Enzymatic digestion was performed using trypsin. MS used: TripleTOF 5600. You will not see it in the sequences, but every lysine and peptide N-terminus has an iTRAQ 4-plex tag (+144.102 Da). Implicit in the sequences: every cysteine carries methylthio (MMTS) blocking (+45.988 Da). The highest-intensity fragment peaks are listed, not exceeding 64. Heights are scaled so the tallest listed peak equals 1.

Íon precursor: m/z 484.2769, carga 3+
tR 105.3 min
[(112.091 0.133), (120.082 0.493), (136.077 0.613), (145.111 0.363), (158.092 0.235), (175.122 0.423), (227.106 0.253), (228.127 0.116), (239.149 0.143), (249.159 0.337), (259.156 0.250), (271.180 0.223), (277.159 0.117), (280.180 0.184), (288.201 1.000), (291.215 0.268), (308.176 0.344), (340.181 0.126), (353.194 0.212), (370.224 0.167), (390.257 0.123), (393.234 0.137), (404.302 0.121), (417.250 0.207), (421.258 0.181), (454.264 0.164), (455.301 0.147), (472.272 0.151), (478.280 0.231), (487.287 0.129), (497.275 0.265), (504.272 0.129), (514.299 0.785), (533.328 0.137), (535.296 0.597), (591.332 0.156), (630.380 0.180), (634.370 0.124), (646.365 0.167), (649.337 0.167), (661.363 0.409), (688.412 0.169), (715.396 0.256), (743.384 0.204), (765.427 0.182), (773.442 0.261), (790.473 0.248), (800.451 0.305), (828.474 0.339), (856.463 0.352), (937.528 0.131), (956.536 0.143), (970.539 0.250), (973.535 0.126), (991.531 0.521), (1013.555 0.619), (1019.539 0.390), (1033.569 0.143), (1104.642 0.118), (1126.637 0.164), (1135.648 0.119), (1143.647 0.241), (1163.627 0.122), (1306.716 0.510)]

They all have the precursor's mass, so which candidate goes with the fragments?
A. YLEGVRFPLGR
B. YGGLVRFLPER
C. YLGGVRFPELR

C = YLGGVRFPELR.

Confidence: 99%
Labelled peaks: 120.082 = F immonium, 136.077 = Y immonium, 145.111 = tag ion, 158.092 = y1-NH3, 175.122 = y1, 271.180 = y2-NH3, 280.180 = a1, 288.201 = y2, 308.176 = b1, 417.250 = y3, 421.258 = b2, 478.280 = b3, 487.287 = y8^2, 497.275 = y4-NH3, 514.299 = y4, 535.296 = b4, 634.370 = b5, 661.363 = y5, 773.442 = b6-NH3, 790.473 = b6, 800.451 = y6-NH3, 937.528 = b7, 956.536 = y8-NH3, 1013.555 = y9-NH3, 1126.637 = y10-NH3, 1135.648 = a9, 1143.647 = y10, 1163.627 = b9